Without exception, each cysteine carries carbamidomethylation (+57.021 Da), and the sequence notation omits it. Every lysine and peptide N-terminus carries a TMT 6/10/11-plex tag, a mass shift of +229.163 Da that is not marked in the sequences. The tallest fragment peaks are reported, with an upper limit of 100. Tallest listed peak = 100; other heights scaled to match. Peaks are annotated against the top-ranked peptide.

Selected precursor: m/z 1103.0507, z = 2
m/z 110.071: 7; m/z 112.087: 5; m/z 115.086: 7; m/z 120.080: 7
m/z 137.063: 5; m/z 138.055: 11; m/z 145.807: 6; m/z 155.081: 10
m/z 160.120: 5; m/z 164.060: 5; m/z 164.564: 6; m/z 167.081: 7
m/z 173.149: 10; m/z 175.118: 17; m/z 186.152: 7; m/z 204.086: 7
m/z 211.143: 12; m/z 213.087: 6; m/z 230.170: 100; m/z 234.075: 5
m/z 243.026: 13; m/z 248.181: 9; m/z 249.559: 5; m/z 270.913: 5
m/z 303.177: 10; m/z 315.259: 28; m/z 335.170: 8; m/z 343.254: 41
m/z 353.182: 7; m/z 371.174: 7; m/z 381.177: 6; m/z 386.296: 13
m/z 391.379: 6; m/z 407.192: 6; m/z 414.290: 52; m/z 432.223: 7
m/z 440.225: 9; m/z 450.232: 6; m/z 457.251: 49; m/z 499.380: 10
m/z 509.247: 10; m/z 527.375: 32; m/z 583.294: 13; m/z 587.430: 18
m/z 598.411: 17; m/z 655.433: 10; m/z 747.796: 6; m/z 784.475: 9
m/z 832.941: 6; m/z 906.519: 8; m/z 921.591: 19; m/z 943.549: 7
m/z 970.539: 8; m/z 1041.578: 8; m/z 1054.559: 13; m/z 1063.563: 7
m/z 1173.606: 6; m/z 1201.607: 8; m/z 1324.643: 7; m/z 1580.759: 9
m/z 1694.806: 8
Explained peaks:
112.087,imm R-NH3
155.081,internal PG
175.118,y1
211.143,internal PL
230.170,whole tag
303.177,y3
315.259,a1
343.254,b1
371.174,internal CPL
386.296,a2
414.290,b2
440.225,y5-NH3
457.251,y5
499.380,a3
527.375,b3
583.294,y7-H3PO4
598.411,b4
655.433,b5
784.475,b6
906.519,y10-H3PO4
970.539,b8
1041.578,b9
1173.606,a10
1201.607,b10
1580.759,y17-H3PO4
Likeliest peptide: LALAGEGEACPLLGS[Phospho]PGAGR, probability 0.99
Monoisotopic mass: 2204.0864 Da
Protein: Interleukin-17 receptor A (IL17RA, Q96F46)
Protein positions: 694-713
Species: Homo sapiens
Neutral mass: 2204.087 Da
Order not fixed by the main ion series: G7-E8, P11-S15, P16-G17, A18-G19

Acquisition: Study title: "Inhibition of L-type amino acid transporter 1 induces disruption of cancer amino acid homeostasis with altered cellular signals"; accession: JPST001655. organism=Homo sapiens. Phosphoproteomics of three human biliary tract cancer cell lines treated briefly with the LAT1 inhibitor JPH203 versus untreated controls. Cells were treated for 15 or 30 minutes to find immediate phosphorylation signaling changes. Experimental condition: material: biliary tract cancer cells; strain: KKU-100; time: 15 min; extract: Fe(III)-IMAC phosphopeptide enrichment. enzyme=trypsin. The data come from Q Exactive.